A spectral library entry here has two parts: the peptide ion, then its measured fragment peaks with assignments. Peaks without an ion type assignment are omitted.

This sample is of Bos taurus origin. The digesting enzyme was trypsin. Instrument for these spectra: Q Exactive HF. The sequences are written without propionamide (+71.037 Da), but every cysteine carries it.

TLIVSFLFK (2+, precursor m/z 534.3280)
Peak: 74.06 / 6 (a1)
Peak: 84.08 / 6 (K-NH3 immonium)
Peak: 86.10 / 85 (L/I immonium)
Peak: 120.08 / 38 (F immonium)
Peak: 129.10 / 10 (y1-H2O)
Peak: 130.09 / 6 (y1-NH3)
Peak: 147.11 / 8 (y1)
Peak: 185.16 / 9 (IV-CO internal)
Peak: 187.14 / 100 (a2)
Peak: 199.18 / 6 (LI-CO internal)
Peak: 207.11 / 2 (SF-CO internal)
Peak: 213.16 / 4 (IV internal)
Peak: 215.14 / 40 (b2)
Peak: 217.10 / 3 (SF-H2O internal)
Peak: 227.18 / 3 (LI internal)
Peak: 235.11 / 5 (SF internal)
Peak: 261.16 / 3 (FL internal)
Peak: 294.18 / 9 (y2)
Peak: 316.16 / 4 (VSF-H2O internal)
Peak: 328.22 / 4 (b3)
Peak: 330.18 / 3 (SFL-H2O internal)
Peak: 334.17 / 3 (VSF internal)
Peak: 348.19 / 5 (SFL internal)
Peak: 407.26 / 3 (y3)
Peak: 447.26 / 5 (IVSF internal)
Peak: 554.33 / 3 (y4)
Peak: 641.37 / 12 (y5)
Peak: 740.43 / 20 (y6)
Peak: 853.52 / 24 (y7)
Conf.: very high, 99%

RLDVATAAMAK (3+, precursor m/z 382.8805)
Peak: 84.08 / 29 (K-NH3 immonium)
Peak: 86.10 / 100 (L/I immonium)
Peak: 104.05 / 20 (M immonium)
Peak: 129.10 / 57 (y1-H2O)
Peak: 130.09 / 19 (y1-NH3)
Peak: 143.12 / 17 (VA-CO internal)
Peak: 145.10 / 9 (AT-CO internal)
Peak: 147.11 / 32 (y1)
Peak: 171.11 / 12 (VA internal)
Peak: 173.09 / 9 (AT internal)
Peak: 200.14 / 7 (y2-H2O)
Peak: 203.08 / 10 (AM internal)
Peak: 218.15 / 26 (y2)
Peak: 244.13 / 9 (ATA internal)
Peak: 269.16 / 7 (b5-H2O^2+)
Peak: 274.12 / 8 (AAM internal)
Peak: 349.19 / 15 (y3)
Peak: 376.88 / 17 (p-H2O^3+)
Peak: 385.22 / 67 (b3)
Peak: 420.23 / 30 (y4)
Peak: 484.29 / 65 (b4)
Peak: 491.26 / 21 (y5)
Peak: 527.33 / 7 (a5)
Peak: 555.32 / 31 (b5)
Peak: 592.31 / 19 (y6)
Peak: 638.36 / 7 (b6-H2O)
Peak: 645.34 / 6 (y7-H2O)
Peak: 780.43 / 11 (b8-H2O)
Conf.: very high, 99%

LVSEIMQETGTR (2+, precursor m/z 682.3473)
Peak: 185.16 / 100 (a2)
Peak: 213.16 / 43 (b2)
Peak: 217.08 / 27 (SE internal)
Peak: 300.19 / 10 (b3)
Peak: 330.16 / 18 (SEI internal)
Peak: 429.24 / 14 (b4)
Peak: 434.23 / 15 (y4)
Peak: 563.28 / 20 (y5)
Peak: 691.33 / 34 (y6)
Peak: 822.38 / 73 (y7)
Peak: 935.46 / 26 (y8)
Peak: 1064.49 / 16 (y9)
Peak: 1151.53 / 79 (y10)
Conf.: very high, 99%

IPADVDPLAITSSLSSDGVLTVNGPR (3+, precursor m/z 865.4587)
Peak: 329.19 / 23 (y3)
Peak: 443.23 / 24 (y4)
Peak: 498.22 / 14 (PADVD internal)
Peak: 542.30 / 36 (y5)
Peak: 611.30 / 28 (b6)
Peak: 643.35 / 74 (y6)
Peak: 708.36 / 16 (b7)
Peak: 756.44 / 100 (y7)
Peak: 821.44 / 21 (b8)
Peak: 892.48 / 76 (b9)
Peak: 912.52 / 55 (y9)
Peak: 1005.55 / 37 (b10)
Peak: 1027.55 / 42 (y10)
Peak: 1114.57 / 26 (y11)
Peak: 1201.61 / 60 (y12)
Conf.: very high, 98%

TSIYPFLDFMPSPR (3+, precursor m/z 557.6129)
Peak: 120.08 / 100 (F immonium)
Peak: 136.08 / 34 (Y immonium)
Peak: 175.12 / 30 (y1)
Peak: 228.63 / 5 (y4^2+)
Peak: 272.17 / 9 (y2)
Peak: 284.16 / 7 (b3-H2O)
Peak: 359.20 / 5 (y3)
Peak: 438.24 / 5 (y4-H2O)
Peak: 456.26 / 69 (y4)
Peak: 473.24 / 21 (PFLD internal)
Peak: 587.30 / 8 (y5)
Peak: 734.36 / 9 (y6)
Conf.: very high, 99%